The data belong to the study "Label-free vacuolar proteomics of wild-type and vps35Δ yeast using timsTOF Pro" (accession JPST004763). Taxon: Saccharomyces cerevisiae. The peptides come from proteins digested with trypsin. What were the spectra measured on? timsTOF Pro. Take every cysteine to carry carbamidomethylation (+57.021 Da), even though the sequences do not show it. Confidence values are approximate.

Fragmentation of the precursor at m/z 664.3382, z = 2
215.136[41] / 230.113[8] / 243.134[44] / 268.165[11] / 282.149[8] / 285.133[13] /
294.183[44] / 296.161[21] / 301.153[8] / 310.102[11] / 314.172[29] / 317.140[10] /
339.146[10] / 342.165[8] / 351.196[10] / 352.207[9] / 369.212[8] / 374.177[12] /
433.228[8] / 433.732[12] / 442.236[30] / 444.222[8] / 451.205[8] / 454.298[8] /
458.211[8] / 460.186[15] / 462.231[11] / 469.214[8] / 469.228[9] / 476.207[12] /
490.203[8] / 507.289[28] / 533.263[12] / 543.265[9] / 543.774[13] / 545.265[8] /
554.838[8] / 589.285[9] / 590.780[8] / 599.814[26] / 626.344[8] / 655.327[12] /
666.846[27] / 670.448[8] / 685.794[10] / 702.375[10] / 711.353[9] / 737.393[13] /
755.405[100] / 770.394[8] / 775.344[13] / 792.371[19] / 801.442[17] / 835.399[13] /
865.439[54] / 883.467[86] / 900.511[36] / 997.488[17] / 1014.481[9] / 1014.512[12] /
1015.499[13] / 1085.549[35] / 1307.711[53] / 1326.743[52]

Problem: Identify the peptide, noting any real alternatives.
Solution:
* ELAMQTFNVFK (99%)

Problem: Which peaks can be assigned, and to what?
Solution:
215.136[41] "a_2" / 230.113[8] "internal QT" / 243.134[44] "b_2" / 268.165[11] "n/a" / 282.149[8] "n/a" / 285.133[13] "n/a" /
294.183[44] "y_2" / 296.161[21] "b_3-H2O" / 301.153[8] "n/a" / 310.102[11] "n/a" / 314.172[29] "b_3" / 317.140[10] "n/a" /
339.146[10] "n/a" / 342.165[8] "n/a" / 351.196[10] "n/a" / 352.207[9] "n/a" / 369.212[8] "n/a" / 374.177[12] "n/a" /
433.228[8] "y_7-H2O++" / 433.732[12] "y_7-NH3++" / 442.236[30] "y_7++" / 444.222[8] "n/a" / 451.205[8] "n/a" / 454.298[8] "n/a" /
458.211[8] "n/a" / 460.186[15] "n/a" / 462.231[11] "n/a" / 469.214[8] "n/a" / 469.228[9] "n/a" / 476.207[12] "n/a" /
490.203[8] "n/a" / 507.289[28] "y_4" / 533.263[12] "n/a" / 543.265[9] "n/a" / 543.774[13] "n/a" / 545.265[8] "n/a" /
554.838[8] "n/a" / 589.285[9] "n/a" / 590.780[8] "n/a" / 599.814[26] "y_10++" / 626.344[8] "n/a" / 655.327[12] "precursor-H2O++" /
666.846[27] "n/a" / 670.448[8] "n/a" / 685.794[10] "n/a" / 702.375[10] "n/a" / 711.353[9] "n/a" / 737.393[13] "y_6-H2O" /
755.405[100] "y_6" / 770.394[8] "n/a" / 775.344[13] "n/a" / 792.371[19] "n/a" / 801.442[17] "n/a" / 835.399[13] "n/a" /
865.439[54] "n/a" / 883.467[86] "y_7" / 900.511[36] "n/a" / 997.488[17] "y_8-NH3" / 1014.481[9] "n/a" / 1014.512[12] "y_8" /
1015.499[13] "n/a" / 1085.549[35] "y_9" / 1307.711[53] "n/a" / 1326.743[52] "n/a"
Probable co-eluting peptide: NAELVVLLEDGR/2 at m/z 664.37, with 476.21 y_4, 702.38 y_6, 801.44 y_7, 900.51 y_8